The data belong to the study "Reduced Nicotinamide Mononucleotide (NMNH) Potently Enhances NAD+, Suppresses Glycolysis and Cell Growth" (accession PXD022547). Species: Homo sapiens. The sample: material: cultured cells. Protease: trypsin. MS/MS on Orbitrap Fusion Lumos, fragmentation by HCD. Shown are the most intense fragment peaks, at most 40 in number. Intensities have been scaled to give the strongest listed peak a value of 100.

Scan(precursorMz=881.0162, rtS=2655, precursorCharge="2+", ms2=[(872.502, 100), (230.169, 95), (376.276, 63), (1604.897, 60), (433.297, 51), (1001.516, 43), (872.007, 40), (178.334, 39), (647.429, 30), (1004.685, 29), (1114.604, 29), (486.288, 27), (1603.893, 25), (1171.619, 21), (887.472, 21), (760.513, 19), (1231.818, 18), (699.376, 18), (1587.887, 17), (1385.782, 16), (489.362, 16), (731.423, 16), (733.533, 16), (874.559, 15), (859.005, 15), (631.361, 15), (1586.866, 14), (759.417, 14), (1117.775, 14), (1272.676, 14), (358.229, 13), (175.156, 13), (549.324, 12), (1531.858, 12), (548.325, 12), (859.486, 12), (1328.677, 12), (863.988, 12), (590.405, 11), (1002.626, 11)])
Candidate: (tmt)-K(lac)SNQQNLGTIK(tmt), 75%
Assignments: [(230.169, "whole tag"), (376.276, "y1"), (489.362, "y2"), (590.405, "y3"), (631.361, "b3"), (647.429, "y4"), (731.423, "a4"), (759.417, "b4"), (760.513, "y5"), (859.486, "a5"), (872.007, "precursor-H2O++"), (872.502, "precursor-NH3++"), (874.559, "y6"), (887.472, "b5"), (1001.516, "b6"), (1002.626, "y7"), (1114.604, "b7"), (1171.619, "b8"), (1272.676, "b9"), (1385.782, "b10")]